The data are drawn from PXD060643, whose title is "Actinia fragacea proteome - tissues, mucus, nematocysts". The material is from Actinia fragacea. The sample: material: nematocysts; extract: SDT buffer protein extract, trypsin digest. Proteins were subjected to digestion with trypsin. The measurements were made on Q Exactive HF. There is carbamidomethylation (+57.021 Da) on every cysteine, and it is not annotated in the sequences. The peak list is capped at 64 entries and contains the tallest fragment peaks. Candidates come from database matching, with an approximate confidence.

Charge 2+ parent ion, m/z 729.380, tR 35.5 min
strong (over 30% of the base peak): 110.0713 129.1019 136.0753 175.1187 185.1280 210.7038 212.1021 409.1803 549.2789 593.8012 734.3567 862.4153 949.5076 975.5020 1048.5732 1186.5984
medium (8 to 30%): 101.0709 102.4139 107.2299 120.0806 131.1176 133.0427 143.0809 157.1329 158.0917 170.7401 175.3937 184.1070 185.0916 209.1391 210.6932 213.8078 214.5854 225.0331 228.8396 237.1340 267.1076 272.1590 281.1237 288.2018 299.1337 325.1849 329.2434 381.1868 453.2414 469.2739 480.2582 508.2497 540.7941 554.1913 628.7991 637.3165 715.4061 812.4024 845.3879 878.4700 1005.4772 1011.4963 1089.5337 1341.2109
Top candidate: LASPNLQGQCTLR
ID confidence: secure
Mods: only the fixed ones
Calculated mass: 1456.7456 Da
Explained intensity: 53%
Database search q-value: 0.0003
Protein: MAM and LDL-receptor class A domain-containing protein 2-like (LOC116297172, A0A6P8I808)
Peak annotations:
734.3567  y6
862.4153  y7
593.8012  y10^2+
975.5020  y8
1186.5984  y10
175.1187  y1
212.1021  int(PN)
185.1280  b2
549.2789  y4
1089.5337  y9
637.3165  y11^2+
101.0709  imm. Q
288.2018  y2
299.1337  int(SPN)
133.0427  imm. C(cam)
325.1849  int(PNL)
272.1590  b3
157.1329  a2
628.7991  y11-NH3^2+
453.2414  int(PNLQ)
845.3879  y7-NH3
281.1237  int(SPN-H2O)
184.1070  int(PN-CO)
158.0917  y1-NH3
185.0916  int(SP)